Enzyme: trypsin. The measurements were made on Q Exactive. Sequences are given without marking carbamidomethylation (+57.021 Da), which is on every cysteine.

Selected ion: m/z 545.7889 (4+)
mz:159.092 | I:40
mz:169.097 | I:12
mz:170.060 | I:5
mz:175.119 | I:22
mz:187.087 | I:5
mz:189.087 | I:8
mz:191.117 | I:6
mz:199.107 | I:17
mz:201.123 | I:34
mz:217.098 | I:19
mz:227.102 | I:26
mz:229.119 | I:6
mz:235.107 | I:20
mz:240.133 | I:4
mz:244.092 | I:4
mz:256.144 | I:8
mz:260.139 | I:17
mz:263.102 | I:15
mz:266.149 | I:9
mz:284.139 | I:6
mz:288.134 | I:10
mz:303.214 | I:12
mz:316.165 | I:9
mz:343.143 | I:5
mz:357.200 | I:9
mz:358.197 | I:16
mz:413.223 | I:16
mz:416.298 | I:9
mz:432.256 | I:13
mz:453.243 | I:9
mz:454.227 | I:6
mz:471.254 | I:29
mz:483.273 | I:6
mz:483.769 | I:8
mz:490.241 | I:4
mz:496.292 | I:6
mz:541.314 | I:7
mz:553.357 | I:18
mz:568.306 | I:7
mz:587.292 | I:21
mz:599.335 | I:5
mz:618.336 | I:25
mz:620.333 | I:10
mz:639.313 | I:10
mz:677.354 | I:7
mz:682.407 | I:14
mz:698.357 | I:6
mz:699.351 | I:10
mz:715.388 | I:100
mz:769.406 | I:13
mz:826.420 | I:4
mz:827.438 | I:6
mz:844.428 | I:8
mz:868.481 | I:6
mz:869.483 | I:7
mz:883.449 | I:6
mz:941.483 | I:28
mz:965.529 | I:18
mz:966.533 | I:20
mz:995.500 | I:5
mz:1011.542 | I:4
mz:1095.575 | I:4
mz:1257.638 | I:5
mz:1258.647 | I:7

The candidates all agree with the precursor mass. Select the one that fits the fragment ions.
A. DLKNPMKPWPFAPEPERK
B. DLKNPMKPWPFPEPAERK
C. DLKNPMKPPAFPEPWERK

C

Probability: 99%
Peak annotations:
159.092  imm W
169.097  PA internal
199.107  PE-CO internal
201.123  a(2)
227.102  PE internal
229.119  b(2)
256.144  PW-CO internal
266.149  PPA internal
284.139  PW internal
303.214  y(2)
316.165  PAF internal
343.143  NPM internal
358.197  y(5)^2
432.256  y(3)
453.243  b(4)-H2O
454.227  b(4)-NH3
471.254  b(4)
568.306  b(5)
618.336  y(4)
620.333  b(11)^2
639.313  PPAFPE internal
677.354  y(11)^2
698.357  y(5)-NH3
699.351  b(6)
715.388  y(5)
826.420  y(6)-H2O
827.438  b(7)
844.428  y(6)
941.483  y(7)